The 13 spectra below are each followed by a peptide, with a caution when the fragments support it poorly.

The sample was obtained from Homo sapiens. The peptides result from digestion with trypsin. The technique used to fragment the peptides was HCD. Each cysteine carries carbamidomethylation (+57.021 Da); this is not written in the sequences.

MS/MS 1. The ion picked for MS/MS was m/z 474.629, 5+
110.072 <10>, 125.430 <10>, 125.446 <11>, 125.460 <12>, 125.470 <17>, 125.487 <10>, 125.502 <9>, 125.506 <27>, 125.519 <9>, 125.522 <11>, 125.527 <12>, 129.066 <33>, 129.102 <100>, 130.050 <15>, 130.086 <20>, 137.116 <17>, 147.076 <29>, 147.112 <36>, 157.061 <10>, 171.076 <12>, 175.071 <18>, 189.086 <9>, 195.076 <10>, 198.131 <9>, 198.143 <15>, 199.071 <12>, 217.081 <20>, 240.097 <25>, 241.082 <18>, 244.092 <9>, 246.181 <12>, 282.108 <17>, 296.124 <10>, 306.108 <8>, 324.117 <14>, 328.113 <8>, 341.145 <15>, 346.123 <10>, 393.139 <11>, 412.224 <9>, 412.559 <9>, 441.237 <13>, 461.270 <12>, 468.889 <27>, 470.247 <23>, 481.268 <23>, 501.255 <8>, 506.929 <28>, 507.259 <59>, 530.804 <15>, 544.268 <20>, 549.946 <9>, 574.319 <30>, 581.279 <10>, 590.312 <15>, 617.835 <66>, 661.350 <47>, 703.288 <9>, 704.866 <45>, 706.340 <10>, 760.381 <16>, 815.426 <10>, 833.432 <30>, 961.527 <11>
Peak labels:
147.112 → y1 +K
246.181 → y2 +V
461.270 → y4 +TN
590.312 → y5 +E
833.432 → y7 +KD
961.527 → y8 +K
481.268 → y8(2+)
530.804 → y9(2+) +V
574.319 → y10(2+) +S
617.835 → y11(2+) +S
412.224 → y11(3+)
661.350 → y12(2+) +S
441.237 → y12(3+)
704.866 → y13(2+) +S
470.247 → y13(3+)
703.288 → b6
129.102 → y1-H2O
130.086 → y1-NH3
815.426 → y7-H2O
760.381 → y14-NH3(2+)
341.145 → b3-NH3
171.076 → b3-NH3(2+)
328.113 → int. SEE-H2O
346.123 → int. SEE
412.559 → y11(3+) M+1
Sequence: NDKSEEEQSSSSVKKDETNVK via the M+1 peak
Confidence in the match: highly likely, 90%
Modified residues: none
Chemical formula: C94H158N28O43
Matched intensity: 49%
Measured neutral mass: 2368.109 Da (M+1 peak)

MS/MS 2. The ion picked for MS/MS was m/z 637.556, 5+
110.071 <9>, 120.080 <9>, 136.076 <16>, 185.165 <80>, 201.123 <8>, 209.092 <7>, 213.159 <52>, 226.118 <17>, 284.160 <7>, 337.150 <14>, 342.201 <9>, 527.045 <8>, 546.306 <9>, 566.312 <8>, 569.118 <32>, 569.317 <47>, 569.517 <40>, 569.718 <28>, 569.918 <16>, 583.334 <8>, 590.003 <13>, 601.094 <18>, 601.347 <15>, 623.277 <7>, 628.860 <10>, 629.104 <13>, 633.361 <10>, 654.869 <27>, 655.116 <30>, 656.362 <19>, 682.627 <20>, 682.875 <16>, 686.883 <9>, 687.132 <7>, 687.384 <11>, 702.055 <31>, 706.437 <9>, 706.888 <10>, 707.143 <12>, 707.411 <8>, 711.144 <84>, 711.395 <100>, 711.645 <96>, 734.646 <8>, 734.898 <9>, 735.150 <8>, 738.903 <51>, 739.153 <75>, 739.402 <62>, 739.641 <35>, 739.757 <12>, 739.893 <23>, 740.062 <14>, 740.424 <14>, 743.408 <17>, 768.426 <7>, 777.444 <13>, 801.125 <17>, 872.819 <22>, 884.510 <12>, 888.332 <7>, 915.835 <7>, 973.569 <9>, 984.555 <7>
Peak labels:
884.510 → y16(2+)
590.003 → y16(3+)
656.362 → y18(3+) +AQ
702.055 → y19(3+) +H
739.757 → y20(3+) +L
777.444 → y21(3+) +L
801.125 → y22(3+) +A
872.819 → y24(3+) +SQ
569.118 → y26(5+) +PQ
213.159 → b2 +LV
342.201 → b3 +E
984.555 → b27(3+)
209.092 → y4-NH3(2+)
185.165 → a2
110.071 → imm(H)
569.317 → y26(5+) M+1
569.517 → y26(5+) M+2
569.718 → y26(5+) M+3
Sequence: LVEPQSQALLHAQPIISIRVWGVGRDSGR via the M+1 peak
Confidence in the match: highly likely, 85%
Modified residues: none
Chemical formula: C141H232N44O40
Matched intensity: 32%
Measured neutral mass: 3182.744 Da (M+1 peak)

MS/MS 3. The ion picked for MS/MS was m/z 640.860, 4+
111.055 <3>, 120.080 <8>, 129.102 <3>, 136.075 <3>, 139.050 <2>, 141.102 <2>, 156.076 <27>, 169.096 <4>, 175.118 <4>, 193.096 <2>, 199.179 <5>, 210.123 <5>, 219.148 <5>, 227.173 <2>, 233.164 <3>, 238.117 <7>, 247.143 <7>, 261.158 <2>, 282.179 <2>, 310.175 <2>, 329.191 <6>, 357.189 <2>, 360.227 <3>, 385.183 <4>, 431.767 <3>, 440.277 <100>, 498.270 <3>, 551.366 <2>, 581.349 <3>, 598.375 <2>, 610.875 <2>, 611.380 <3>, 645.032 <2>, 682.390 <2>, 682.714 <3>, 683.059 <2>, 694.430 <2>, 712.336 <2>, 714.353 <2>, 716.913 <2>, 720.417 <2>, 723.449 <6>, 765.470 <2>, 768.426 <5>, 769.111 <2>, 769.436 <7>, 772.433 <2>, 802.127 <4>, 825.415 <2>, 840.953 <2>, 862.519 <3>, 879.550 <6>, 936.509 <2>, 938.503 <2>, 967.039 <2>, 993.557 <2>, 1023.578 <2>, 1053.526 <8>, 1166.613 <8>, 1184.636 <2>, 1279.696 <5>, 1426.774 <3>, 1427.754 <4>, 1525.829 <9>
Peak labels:
175.118 → y1 +R
329.191 → y3 +PG
598.375 → y5 +LR
879.550 → y8 +PAI
440.277 → y8(2+)
610.875 → y11(2+) +IID
716.913 → y13(2+) +PD
682.390 → y19(3+)
769.111 → y21(3+) +FI
802.127 → y22(3+) +V
581.349 → y5-NH3
694.430 → y6-NH3
765.470 → y7-NH3
862.519 → y8-NH3
431.767 → y8-NH3(2+)
238.117 → b2-H2O
385.183 → b3-H2O
498.270 → b4-H2O
141.102 → int. PA-CO
169.096 → int. PA
199.179 → int. II-CO
219.148 → int. VF-CO
227.173 → int. II
233.164 → int. FI-CO
247.143 → int. VF
261.158 → int. FI
282.179 → int. PAI
360.227 → int. VFI
551.366 → int. PAILR
120.080 → imm(F)
611.380 → y11(2+) M+1
Sequence: [Acetyl]-NVFIIGATNRPDIIDPAILRPGR
Confidence in the match: highly likely, 90%
Modified residues: acetylation on the N-terminus
Chemical formula: C115H190N34O32
Matched intensity: 61%
Measured neutral mass: 2559.411 Da

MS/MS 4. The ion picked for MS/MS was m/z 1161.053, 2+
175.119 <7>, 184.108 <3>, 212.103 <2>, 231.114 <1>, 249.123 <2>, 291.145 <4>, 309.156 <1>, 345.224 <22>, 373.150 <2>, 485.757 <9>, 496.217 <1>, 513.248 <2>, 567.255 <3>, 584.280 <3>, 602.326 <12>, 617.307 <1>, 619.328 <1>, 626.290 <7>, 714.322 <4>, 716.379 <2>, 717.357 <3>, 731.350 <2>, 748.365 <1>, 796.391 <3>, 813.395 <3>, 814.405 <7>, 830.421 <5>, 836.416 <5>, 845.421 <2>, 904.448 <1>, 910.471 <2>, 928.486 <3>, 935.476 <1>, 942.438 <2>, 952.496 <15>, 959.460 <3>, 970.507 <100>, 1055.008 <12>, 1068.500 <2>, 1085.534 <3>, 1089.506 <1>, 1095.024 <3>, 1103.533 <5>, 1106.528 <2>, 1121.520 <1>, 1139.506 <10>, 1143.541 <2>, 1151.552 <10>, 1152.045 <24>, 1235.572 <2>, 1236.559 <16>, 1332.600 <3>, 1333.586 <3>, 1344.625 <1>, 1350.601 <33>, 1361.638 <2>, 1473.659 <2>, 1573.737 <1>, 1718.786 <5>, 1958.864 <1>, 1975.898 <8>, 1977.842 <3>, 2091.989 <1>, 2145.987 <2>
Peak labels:
175.119 → y1 +R
345.224 → y3 +AV
602.326 → y6 +AAD
717.357 → y7 +D
970.507 → y9 +PR
1085.534 → y10 +D
1361.638 → y12 +FE
1055.008 → y19(2+)
1103.533 → y20(2+) +P
212.103 → b2 +NP
309.156 → b3 +P
513.248 → b5 +GF
584.280 → b6 +A
731.350 → b7 +F
830.421 → b8 +V
959.460 → b9 +E
1106.528 → b10 +F
1235.572 → b11 +E
1350.601 → b12 +D
1718.786 → b15 +PRD
1975.898 → b18 +AAD
2145.987 → b20 +AV
952.496 → y9-H2O
1068.500 → y10-NH3
1344.625 → y12-NH3
1473.659 → y13-NH3
2091.989 → y19-NH3
1095.024 → y20-NH3(2+)
291.145 → b3-H2O
496.217 → b5-NH3
567.255 → b6-NH3
714.322 → b7-NH3
813.395 → b8-NH3
942.438 → b9-NH3
1089.506 → b10-NH3
1332.600 → b12-H2O
1333.586 → b12-NH3
1958.864 → b18-NH3
184.108 → a2
1151.552 → precursor-H2O(2+)
1152.045 → precursor-NH3(2+)
617.307 → int. PPGFAF
619.328 → int. PGFAFV
626.290 → int. PRDAAD
814.405 → b8-NH3 M+1
Sequence: NPPGFAFVEFEDPRDAADAVR via the M+1 peak
Confidence in the match: highly likely, 90%
Modified residues: none
Chemical formula: C104H150N28O33
Matched intensity: 83%
Measured neutral mass: 2320.091 Da (M+1 peak)

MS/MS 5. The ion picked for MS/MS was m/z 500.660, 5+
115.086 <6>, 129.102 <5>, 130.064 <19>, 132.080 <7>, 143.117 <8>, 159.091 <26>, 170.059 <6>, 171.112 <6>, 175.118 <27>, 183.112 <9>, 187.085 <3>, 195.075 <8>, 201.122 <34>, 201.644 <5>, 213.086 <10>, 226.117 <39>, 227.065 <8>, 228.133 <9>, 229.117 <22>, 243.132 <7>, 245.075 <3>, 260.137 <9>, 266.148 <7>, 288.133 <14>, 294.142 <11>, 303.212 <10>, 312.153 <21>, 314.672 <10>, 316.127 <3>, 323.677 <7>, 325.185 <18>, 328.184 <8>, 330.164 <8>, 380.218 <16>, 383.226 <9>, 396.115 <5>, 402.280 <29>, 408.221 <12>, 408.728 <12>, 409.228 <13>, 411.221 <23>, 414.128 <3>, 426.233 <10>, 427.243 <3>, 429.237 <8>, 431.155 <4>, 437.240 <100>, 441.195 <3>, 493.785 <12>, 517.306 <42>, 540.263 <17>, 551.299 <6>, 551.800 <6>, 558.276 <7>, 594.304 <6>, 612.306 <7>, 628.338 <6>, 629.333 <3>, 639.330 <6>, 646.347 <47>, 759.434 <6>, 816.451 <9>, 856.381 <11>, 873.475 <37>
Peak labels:
175.118 → y1 +R
303.212 → y2 +K
402.280 → y3 +V
201.644 → y3(2+)
517.306 → y4 +D
646.347 → y5 +E
323.677 → y5(2+)
759.434 → y6 +L
380.218 → y6(2+)
816.451 → y7 +G
408.728 → y7(2+)
873.475 → y8 +G
437.240 → y8(2+)
493.785 → y9(2+) +I
551.299 → y10(2+) +D
330.164 → b3 +ETV
429.237 → b4 +V
558.276 → b5 +E
628.338 → y5-H2O
314.672 → y5-H2O(2+)
213.086 → b2-H2O
312.153 → b3-H2O
411.221 → b4-H2O
540.263 → b5-H2O
639.330 → b6-H2O
143.117 → int. IG-CO
171.112 → int. IG
183.112 → int. TV-H2O
201.122 → int. TV
226.117 → int. PQ
227.065 → int. ED-H2O
228.133 → int. QV
229.117 → int. VE
243.132 → int. LE
245.075 → int. ED
260.137 → int. TW-CO
288.133 → int. TW
316.127 → int. WE
325.185 → int. VPQ
328.184 → int. VVE
426.233 → int. PQVT
431.155 → int. WED
612.306 → int. PQVTW
159.091 → imm(W)
409.228 → y7(2+) M+1
551.800 → y10(2+) M+1
Sequence: ETVVEVPQVTWEDIGGLEDVKR via the M+1 peak
Confidence in the match: highly likely, 90%
Modified residues: none
Chemical formula: C110H176N28O38
Matched intensity: 85%
Measured neutral mass: 2498.264 Da (M+1 peak)

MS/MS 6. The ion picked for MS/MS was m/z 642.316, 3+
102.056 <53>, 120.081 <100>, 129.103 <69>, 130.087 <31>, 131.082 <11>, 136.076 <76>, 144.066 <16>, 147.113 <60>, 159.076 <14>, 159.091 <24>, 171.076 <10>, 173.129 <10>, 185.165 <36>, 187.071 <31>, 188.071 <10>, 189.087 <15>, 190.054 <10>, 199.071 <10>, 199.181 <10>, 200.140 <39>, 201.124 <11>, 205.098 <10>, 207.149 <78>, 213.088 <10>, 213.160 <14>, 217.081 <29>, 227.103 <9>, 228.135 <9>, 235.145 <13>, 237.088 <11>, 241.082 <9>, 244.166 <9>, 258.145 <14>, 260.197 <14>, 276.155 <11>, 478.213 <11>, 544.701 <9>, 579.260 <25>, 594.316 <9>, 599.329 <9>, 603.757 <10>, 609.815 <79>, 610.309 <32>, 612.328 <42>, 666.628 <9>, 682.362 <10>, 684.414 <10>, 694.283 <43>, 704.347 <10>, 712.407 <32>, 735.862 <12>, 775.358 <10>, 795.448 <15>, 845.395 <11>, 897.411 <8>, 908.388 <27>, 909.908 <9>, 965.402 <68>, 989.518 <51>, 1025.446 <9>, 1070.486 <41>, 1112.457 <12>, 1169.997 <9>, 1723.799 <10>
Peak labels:
147.113 → y1 +K
276.155 → y2 +E
478.213 → y4 +SD
579.260 → y5 +T
694.283 → y6 +D
908.388 → y8 +DV
965.402 → y9 +G
1112.457 → y10 +F
599.329 → b6
712.407 → b7 +L
129.103 → y1-H2O
130.087 → y1-NH3
258.145 → y2-H2O
775.358 → y7-H2O
897.411 → y17-H2O(2+)
795.448 → b8-H2O
684.414 → a7
102.056 → imm(E)
120.081 → imm(F)
Sequence: IGRNGTLTFGDVDTSDEK
Confidence in the match: almost certain, 99%
Modified residues: none
Chemical formula: C80H129N23O32
Matched intensity: 40%
Measured neutral mass: 1923.926 Da

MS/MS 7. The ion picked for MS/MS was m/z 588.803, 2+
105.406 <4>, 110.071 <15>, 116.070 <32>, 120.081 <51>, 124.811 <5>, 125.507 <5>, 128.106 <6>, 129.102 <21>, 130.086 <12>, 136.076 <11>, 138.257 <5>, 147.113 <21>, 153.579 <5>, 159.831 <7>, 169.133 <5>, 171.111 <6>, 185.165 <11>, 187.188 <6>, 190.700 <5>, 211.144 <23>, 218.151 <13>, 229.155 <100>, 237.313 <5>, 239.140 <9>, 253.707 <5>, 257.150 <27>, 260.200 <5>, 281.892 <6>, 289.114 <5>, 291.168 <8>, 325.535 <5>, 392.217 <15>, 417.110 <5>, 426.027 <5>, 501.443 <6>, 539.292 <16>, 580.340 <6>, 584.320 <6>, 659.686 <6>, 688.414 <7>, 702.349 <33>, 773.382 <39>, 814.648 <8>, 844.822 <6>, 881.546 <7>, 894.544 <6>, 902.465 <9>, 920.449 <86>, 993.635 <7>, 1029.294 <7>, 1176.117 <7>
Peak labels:
147.113 → y1 +K
291.168 → y3 +GS
392.217 → y4 +T
539.292 → y5 +F
702.349 → y6 +Y
773.382 → y7 +A
920.449 → y8 +F
257.150 → b2 +[Acetyl]-TI
129.102 → y1-H2O
130.086 → y1-NH3
239.140 → b2-H2O
116.070 → a1
229.155 → a2
120.081 → imm(F)
136.076 → imm(Y)
Sequence: [Acetyl]-TIFAYFTGSK
Confidence in the match: almost certain, 99%
Modified residues: acetylation on the N-terminus
Chemical formula: C57H81N11O16
Matched intensity: 66%
Measured neutral mass: 1175.591 Da

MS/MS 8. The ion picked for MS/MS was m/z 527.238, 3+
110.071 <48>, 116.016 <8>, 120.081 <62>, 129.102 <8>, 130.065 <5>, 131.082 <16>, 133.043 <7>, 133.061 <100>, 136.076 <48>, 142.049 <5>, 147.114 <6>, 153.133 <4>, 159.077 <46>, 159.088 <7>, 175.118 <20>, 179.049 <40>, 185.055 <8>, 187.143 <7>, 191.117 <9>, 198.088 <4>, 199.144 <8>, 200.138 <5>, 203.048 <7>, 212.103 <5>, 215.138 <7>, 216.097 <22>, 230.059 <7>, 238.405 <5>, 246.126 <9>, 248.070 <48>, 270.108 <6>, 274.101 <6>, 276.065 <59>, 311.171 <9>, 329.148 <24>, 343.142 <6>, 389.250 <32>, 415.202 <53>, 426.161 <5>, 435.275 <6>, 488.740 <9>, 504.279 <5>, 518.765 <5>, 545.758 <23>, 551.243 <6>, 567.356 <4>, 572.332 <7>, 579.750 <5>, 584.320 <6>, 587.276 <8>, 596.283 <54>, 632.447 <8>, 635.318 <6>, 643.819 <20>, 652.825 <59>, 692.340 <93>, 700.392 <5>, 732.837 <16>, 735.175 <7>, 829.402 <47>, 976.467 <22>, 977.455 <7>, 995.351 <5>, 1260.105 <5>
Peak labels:
175.118 → y1 +R
389.250 → y3 +LT
504.279 → y4 +D
635.318 → y5 +M
692.340 → y6 +G
829.402 → y7 +H
415.202 → y7(2+)
976.467 → y8 +F
488.740 → y8(2+)
545.758 → y9(2+) +N
596.283 → y10(2+) +T
652.825 → y11(2+) +L
732.837 → y12(2+) +C
276.065 → b2 +N[Deamidated]C
587.276 → y10-H2O(2+)
643.819 → y11-H2O(2+)
248.070 → a2
187.143 → int. LT-CO
198.088 → int. TN-H2O
215.138 → int. LT
216.097 → int. TN
110.071 → imm(H)
120.081 → imm(F)
133.043 → imm(C(cam))
Sequence: N[Deamidated]CLTNFHGMDLTR
Confidence in the match: almost certain, 99%
Modified residues: deamidation on N1
Chemical formula: C65H102N20O22S2
Matched intensity: 60%
Measured neutral mass: 1578.692 Da

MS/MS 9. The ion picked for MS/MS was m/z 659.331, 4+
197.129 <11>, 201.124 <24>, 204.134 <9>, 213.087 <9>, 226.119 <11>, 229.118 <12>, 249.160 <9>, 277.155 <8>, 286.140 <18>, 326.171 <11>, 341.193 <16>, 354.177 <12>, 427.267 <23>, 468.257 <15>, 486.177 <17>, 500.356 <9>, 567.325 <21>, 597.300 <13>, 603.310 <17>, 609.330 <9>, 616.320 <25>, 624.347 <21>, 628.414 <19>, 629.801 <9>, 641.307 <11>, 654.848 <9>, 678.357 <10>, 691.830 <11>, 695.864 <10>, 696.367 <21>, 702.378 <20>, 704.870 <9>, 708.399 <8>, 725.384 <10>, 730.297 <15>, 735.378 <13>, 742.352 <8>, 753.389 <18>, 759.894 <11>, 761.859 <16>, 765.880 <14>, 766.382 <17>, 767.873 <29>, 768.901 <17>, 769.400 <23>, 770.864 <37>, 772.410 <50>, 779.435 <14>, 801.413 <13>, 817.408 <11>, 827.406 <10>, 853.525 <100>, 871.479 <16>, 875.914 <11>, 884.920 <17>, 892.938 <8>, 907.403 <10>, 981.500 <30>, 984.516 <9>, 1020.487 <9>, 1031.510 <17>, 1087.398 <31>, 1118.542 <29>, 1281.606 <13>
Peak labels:
204.134 → y2 +GK
341.193 → y3 +H
616.320 → y5 +FQ
772.410 → y7 +GV
871.479 → y8 +V
1031.510 → y9 +C
1118.542 → y10 +S
1281.606 → y11 +Y
641.307 → y11(2+)
691.830 → y12(2+) +T
742.352 → y13(2+) +T
770.864 → y14(2+) +G
827.406 → y15(2+) +L
884.920 → y16(2+) +D
761.859 → y14-H2O(2+)
875.914 → y16-H2O(2+)
226.119 → int. GPA
286.140 → int. GID
Sequence: [Carbamyl]-SARGPAIGIDLGTTYSCVGVFQHGK
Confidence in the match: almost certain, 99%
Modified residues: carbamylation on the N-terminus
Chemical formula: C114H180N34O36S
Matched intensity: 30%
Measured neutral mass: 2633.295 Da

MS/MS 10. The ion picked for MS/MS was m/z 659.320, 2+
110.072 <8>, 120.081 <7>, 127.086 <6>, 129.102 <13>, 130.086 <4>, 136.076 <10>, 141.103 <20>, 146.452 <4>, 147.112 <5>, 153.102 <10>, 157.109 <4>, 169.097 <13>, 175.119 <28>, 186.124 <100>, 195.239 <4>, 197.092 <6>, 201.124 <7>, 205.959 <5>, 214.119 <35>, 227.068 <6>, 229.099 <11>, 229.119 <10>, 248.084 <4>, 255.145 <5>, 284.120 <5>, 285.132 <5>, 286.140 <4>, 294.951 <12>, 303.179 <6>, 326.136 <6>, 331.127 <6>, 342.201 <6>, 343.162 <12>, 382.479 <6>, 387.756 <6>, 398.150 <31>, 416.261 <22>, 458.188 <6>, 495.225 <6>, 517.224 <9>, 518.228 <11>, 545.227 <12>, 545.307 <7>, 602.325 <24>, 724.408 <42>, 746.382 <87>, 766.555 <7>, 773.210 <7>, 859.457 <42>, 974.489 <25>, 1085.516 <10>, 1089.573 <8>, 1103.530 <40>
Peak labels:
175.119 → y1 +R
303.179 → y2 +Q
416.261 → y3 +L
545.307 → y4 +E
602.325 → y5 +G
746.382 → y7 +SG
859.457 → y8 +L
974.489 → y9 +D
1103.530 → y10 +E
214.119 → b2 +NV
343.162 → b3 +E
458.188 → b4 +D
157.109 → y1-H2O
1085.516 → y10-H2O
197.092 → b2-NH3
326.136 → b3-NH3
186.124 → a2
201.124 → int. LS
229.119 → int. VE
331.127 → int. SGGE
Sequence: NVEDLSGGELQR via the M+1 peak
Confidence in the match: highly likely, 90%
Modified residues: none
Chemical formula: C53H89N17O22
Matched intensity: 61%
Measured neutral mass: 1316.625 Da (M+1 peak)

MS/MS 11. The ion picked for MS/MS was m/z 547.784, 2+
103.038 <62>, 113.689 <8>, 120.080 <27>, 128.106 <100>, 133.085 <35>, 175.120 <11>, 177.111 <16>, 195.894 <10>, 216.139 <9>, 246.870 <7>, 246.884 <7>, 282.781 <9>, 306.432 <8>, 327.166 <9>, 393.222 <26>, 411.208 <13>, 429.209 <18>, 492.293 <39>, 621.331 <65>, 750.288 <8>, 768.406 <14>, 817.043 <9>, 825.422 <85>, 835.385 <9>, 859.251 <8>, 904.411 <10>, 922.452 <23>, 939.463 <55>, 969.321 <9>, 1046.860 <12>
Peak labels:
175.120 → y1 +R
393.222 → y3 +FA
492.293 → y4 +V
621.331 → y5 +E
768.406 → y6 +F
825.422 → y7 +G
939.463 → y8 +N
327.166 → b3 +[Acetyl]-LNG
922.452 → y8-NH3
128.106 → a1
120.080 → imm(F)
Sequence: [Acetyl]-LNGFEVFAR
Confidence in the match: almost certain, 99%
Modified residues: acetylation on the N-terminus
Chemical formula: C51H75N13O14
Matched intensity: 63%
Measured neutral mass: 1093.553 Da

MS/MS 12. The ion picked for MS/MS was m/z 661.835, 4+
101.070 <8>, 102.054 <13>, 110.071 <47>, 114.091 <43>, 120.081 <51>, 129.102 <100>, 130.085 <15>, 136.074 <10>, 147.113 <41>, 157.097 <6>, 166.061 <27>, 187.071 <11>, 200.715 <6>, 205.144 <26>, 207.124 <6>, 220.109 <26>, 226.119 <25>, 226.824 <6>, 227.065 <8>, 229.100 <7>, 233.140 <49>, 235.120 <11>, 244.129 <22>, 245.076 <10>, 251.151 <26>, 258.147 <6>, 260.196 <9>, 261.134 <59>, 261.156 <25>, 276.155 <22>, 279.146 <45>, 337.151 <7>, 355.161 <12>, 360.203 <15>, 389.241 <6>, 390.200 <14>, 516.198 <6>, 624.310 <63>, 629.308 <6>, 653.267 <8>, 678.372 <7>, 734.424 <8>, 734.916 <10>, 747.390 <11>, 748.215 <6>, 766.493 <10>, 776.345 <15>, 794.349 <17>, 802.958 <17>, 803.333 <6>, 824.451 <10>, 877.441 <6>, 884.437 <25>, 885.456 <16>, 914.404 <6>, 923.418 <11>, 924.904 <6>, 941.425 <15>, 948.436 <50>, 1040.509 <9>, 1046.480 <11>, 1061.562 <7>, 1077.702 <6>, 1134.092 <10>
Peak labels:
147.113 → y1 +K
261.156 → y2 +N
390.200 → y3 +E
624.310 → y5 +PH
279.146 → b2 +[Acetyl]-VH
129.102 → y1-H2O
130.085 → y1-NH3
244.129 → y2-NH3
261.134 → b2-H2O
360.203 → b3-H2O
114.091 → a1
251.151 → a2
101.070 → imm(Q)
102.054 → imm(E)
110.071 → imm(H)
120.081 → imm(F)
Sequence: [Acetyl]-VHVGDEDFVHLRVFQSLPHENK
Confidence in the match: about even, 60%
Measured neutral mass: 2643.311 Da

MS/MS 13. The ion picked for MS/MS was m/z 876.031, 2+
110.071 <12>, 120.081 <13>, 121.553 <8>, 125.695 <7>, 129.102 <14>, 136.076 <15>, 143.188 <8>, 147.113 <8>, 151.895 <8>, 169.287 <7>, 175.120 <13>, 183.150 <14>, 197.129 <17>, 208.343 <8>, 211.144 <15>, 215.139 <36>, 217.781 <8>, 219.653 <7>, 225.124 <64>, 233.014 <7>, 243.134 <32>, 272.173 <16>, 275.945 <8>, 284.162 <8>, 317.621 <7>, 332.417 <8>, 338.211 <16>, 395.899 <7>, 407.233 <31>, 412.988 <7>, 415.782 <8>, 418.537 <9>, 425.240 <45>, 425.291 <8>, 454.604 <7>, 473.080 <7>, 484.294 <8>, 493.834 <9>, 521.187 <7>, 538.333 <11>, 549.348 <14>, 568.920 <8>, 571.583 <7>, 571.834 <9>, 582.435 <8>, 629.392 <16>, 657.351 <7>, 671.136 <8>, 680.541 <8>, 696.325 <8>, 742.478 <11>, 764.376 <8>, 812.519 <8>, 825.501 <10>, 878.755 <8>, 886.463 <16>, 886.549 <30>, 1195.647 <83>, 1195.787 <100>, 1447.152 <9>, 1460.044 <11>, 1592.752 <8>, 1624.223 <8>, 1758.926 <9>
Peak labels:
175.120 → y1 +R
272.173 → y2 +P
243.134 → b2 +[Acetyl]-SL
484.294 → y9-H2O(2+)
225.124 → b2-H2O
338.211 → b3-H2O
425.240 → b4-H2O
538.333 → b5-H2O
215.139 → a2
120.081 → imm(F)
Sequence: [Acetyl]-SLLSLPLVGSLPFLPR
Confidence in the match: about even, 60%
Measured neutral mass: 1750.047 Da